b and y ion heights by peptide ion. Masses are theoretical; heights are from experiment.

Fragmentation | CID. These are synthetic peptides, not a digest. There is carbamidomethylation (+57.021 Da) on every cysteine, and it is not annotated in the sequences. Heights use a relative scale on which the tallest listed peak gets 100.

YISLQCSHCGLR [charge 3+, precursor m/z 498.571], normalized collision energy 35
173.116 1 y3^2
175.119 1 y1
253.131 1 y4^2
277.155 9 b2
288.203 1 y2
321.661 1 y5^2
345.224 1 y3
364.187 1 b3
365.177 1 y6^2
445.192 1 y7^2
477.271 1 b4
505.255 1 y4
509.221 2 y8^2
565.763 3 y9^2
575.244 1 b9^2
605.329 1 b5
609.279 100 y10^2
642.314 1 y5
660.297 1 b11^2
665.821 2 y11^2
729.346 1 y6
765.360 1 b6
852.392 1 b7
889.377 1 y7
1017.435 1 y8
1130.519 1 y9

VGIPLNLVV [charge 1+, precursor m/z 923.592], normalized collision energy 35
270.181 1 b3
330.239 1 y3
367.234 2 b4
444.282 1 y4
480.318 8 b5
557.366 1 y5
594.361 15 b6
654.419 100 y6
707.445 50 b7
767.503 7 y7
806.513 87 b8
824.524 1 y8

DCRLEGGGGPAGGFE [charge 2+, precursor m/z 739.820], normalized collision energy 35
276.065 1 b2
295.129 11 y2
352.150 4 y3
409.172 15 y4
423.182 1 b8^2
432.166 9 b3
480.209 2 y5
500.219 1 b10^2
535.738 2 b11^2
545.250 16 b4
564.249 4 b12^2
577.262 24 y6
592.759 16 b13^2
602.291 2 y13^2
634.283 21 y7
666.294 100 b14^2
674.293 68 b5
682.307 9 y14^2
691.305 13 y8
731.314 41 b6
748.326 5 y9
788.336 16 b7
805.348 57 y10
845.357 20 b8
902.378 27 b9
934.390 15 y11
999.431 2 b10
1047.474 9 y12
1070.468 55 b11
1127.490 20 b12
1184.511 19 b13
1203.575 6 y13
1331.580 2 b14

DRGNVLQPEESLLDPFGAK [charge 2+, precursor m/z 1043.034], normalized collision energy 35
329.157 1 b3
422.240 3 y4
443.200 1 b4
474.263 1 y9^2
505.257 1 b9^2
519.293 65 y5
542.268 2 b5
569.778 1 b10^2
603.306 1 y11^2
613.294 1 b11^2
634.320 4 y6
655.352 5 b6
726.378 1 b13^2
747.404 2 y7
772.404 1 y14^2
783.411 28 b7
832.418 1 b15^2
860.488 2 y8
880.464 1 b8
905.952 1 b16^2
907.470 1 y17^2
947.520 7 y9
969.981 2 b18^2
1009.506 5 b9
1076.562 3 y10
1138.549 7 b10
1205.605 1 y11
1225.581 2 b11
1302.658 25 y12
1338.665 4 b12
1430.716 2 y13
1451.749 17 b13
1543.800 2 y14
1566.776 100 b14
1642.869 1 y15
1663.829 1 b15
1756.912 1 y16
1810.897 2 b16
1813.933 1 y17
1867.918 1 b17
1938.956 1 b18

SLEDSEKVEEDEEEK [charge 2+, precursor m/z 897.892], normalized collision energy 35
276.155 10 y2
330.166 4 b3
405.198 7 y3
445.193 8 b4
454.180 1 y7^2
509.240 2 b9^2
532.225 5 b5
534.241 39 y4
567.762 7 y9^2
573.762 2 b10^2
631.275 4 b11^2
632.283 6 y10^2
649.268 40 y5
661.268 12 b6
675.799 33 y11^2
695.796 2 b12^2
733.312 38 y12^2
760.318 13 b13^2
778.310 40 y6
789.362 22 b7
797.834 50 y13^2
824.839 4 b14^2
854.376 10 y14^2
888.431 86 b8
907.353 53 y7
1006.421 100 y8
1017.474 27 b9
1134.516 66 y9
1146.516 27 b10
1261.543 56 b11
1263.559 24 y10
1350.591 28 y11
1390.586 13 b12
1465.618 14 y12
1519.628 27 b13
1594.660 9 y13
1648.671 19 b14

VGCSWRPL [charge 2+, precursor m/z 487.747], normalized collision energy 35
157.097 3 b2
229.155 27 y2
286.171 1 y4^2
317.128 27 b3
373.674 1 b6^2
385.256 23 y3
404.160 7 b4
409.703 100 y6^2
422.200 5 b7^2
438.213 7 y7^2
571.335 32 y4
590.239 8 b5
658.367 52 y5
746.340 38 b6
818.398 10 y6
843.393 1 b7
875.419 15 y7

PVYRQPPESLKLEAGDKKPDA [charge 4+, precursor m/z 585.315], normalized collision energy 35
186.780 3 y5^3
197.128 12 b2
205.082 2 y2
225.122 1 y6^3
244.129 5 y7^3
258.650 5 b4^2
279.666 5 y5^2
302.135 36 y3
322.679 27 b5^2
337.179 6 y6^2
360.192 3 b3
365.690 12 y7^2
371.206 30 b6^2
391.215 2 y11^3
401.209 85 y8^2
419.732 13 b7^2
430.230 17 y4
432.575 3 b11^3
457.921 48 y13^3
470.270 13 b12^3
484.253 22 b8^2
500.935 6 y14^3
513.284 15 b13^3
516.293 19 b4
522.272 40 y10^2
527.769 22 b9^2
533.286 15 y15^3
536.963 11 b14^3
555.970 28 b15^3
558.325 67 y5
565.637 94 y16^3
584.311 1 b10^2
594.312 14 b16^3
608.323 4 y17^3
642.862 13 y12^2
644.352 73 b5
648.359 18 b11^2
660.357 21 y18^3
673.352 14 y6
679.709 47 b18^3
686.378 38 y13^2
704.901 11 b12^2
712.060 17 b19^3
730.373 31 y7
741.404 8 b6
750.899 52 y14^2
769.422 100 b13^2
799.425 85 y15^2
801.410 31 y8
804.941 8 b14^2
833.452 8 b15^2
838.457 1 b7
847.952 29 y16^2
890.965 21 b16^2
911.981 4 y17^2
930.453 11 y9
955.013 8 b17^2
967.500 15 b8
1019.060 2 b18^2
1043.537 7 y10
1054.532 4 b9
1071.563 4 y19^2
1121.097 1 y20^2
1167.616 9 b10
1171.632 1 y11
1295.711 1 b11
1371.748 1 y13
1408.795 1 b12